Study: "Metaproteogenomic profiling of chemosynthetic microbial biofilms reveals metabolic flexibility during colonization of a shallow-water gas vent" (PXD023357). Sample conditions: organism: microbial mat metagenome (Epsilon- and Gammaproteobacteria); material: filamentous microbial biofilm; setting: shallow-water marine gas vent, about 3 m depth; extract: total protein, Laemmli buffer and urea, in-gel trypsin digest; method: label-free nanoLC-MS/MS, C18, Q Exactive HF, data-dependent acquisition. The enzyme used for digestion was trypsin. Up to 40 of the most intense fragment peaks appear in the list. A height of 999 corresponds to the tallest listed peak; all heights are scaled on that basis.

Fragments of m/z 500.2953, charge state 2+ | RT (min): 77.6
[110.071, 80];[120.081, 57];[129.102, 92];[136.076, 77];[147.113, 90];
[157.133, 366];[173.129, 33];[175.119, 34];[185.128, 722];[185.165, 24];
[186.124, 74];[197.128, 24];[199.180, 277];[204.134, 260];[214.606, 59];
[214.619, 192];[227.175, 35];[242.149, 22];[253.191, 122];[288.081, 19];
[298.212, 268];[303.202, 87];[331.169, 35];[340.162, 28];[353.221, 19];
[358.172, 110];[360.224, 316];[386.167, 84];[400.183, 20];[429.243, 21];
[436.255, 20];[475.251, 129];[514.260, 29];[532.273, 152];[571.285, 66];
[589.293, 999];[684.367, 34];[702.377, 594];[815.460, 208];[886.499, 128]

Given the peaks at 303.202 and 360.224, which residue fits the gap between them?
A gap of 57.022 fits glycine (G), residue mass 57.021.

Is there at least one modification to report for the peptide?
Yes, the peptide is modified: deamidation on N7.

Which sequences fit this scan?
IAIIGGN(+0.98)GVGK - 99%

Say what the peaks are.
129.102 (y1-18), 147.113 (y1), 157.133 (a2), 185.128 (b2), 186.124 (y2-18), 199.180 (int II-28), 204.134 (y2), 227.175 (int II), 298.212 (b3), 303.202 (y3), 360.224 (y4), 475.251 (y5), 532.273 (y6), 589.293 (y7), 702.377 (y8), 815.460 (y9), 886.499 (y10)